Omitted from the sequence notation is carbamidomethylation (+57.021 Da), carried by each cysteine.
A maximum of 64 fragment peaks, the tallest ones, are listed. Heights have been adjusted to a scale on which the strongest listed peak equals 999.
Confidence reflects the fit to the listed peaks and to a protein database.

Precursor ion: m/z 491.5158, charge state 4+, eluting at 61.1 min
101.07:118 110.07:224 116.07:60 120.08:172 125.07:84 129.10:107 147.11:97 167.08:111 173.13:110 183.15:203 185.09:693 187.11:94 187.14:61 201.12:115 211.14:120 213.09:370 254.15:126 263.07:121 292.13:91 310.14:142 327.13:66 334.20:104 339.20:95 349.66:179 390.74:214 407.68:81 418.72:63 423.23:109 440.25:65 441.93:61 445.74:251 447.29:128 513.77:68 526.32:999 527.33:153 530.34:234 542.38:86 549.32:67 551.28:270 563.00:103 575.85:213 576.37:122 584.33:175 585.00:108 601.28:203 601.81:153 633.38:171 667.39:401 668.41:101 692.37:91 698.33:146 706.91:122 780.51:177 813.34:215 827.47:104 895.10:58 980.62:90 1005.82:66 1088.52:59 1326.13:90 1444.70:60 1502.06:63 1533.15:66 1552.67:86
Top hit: DPPLQM(+15.99)DVASILHLNRK (98%)
Modified residues: oxidation on M6 | Chemical formula: C85H143N25O26S | Theoretical neutral mass: 1962.0357 Da | Mass error: -0.8 ppm | Matched intensity: 62% | Bonds covered: 13 of 16 | Protein's organism: Homo sapiens | Observed mass: 1962.034 Da
Annotation:
101.07 118 Q immonium
110.07 224 H immonium
116.07 60 ?
120.08 172 ?
125.07 84 ?
129.10 107 y1-H2O
147.11 97 y1
167.08 111 ?
173.13 110 int SI-CO
183.15 203 int PL-CO
185.09 693 a2
187.11 94 ?
187.14 61 ?
201.12 115 int SI
211.14 120 int PL
213.09 370 b2
254.15 126 ?
263.07 121 int M(+15.99)D
292.13 91 b3-H2O
310.14 142 b3
327.13 66 ?
334.20 104 y5 2+
339.20 95 int PLQ
349.66 179 ?
390.74 214 y6 2+
407.68 81 ?
418.72 63 ?
423.23 109 b4
440.25 65 ?
441.93 61 ?
445.74 251 ?
447.29 128 y7 2+
513.77 68 ?
526.32 999 y9 2+
527.33 153 ?
530.34 234 y4
542.38 86 ?
549.32 67 ?
551.28 270 b5
563.00 103 ?
575.85 213 y10 2+
576.37 122 ?
584.33 175 y15 3+
585.00 108 ?
601.28 203 ?
601.81 153 ?
633.38 171 y11 2+
667.39 401 y5
668.41 101 ?
692.37 91 ?
698.33 146 ?
706.91 122 ?
780.51 177 ?
813.34 215 b7
827.47 104 y14 2+
895.10 58 ?
980.62 90 y8
1005.82 66 ?
1088.52 59 ?
1326.13 90 ?
1444.70 60 ?
1502.06 63 ?
1533.15 66 ?
1552.67 86 ?

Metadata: This sample is of Homo sapiens origin. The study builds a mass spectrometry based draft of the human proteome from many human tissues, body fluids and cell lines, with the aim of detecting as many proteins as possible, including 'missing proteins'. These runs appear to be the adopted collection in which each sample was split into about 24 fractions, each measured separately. The peptides come from proteins digested with trypsin. The experiment used HCD for fragmentation.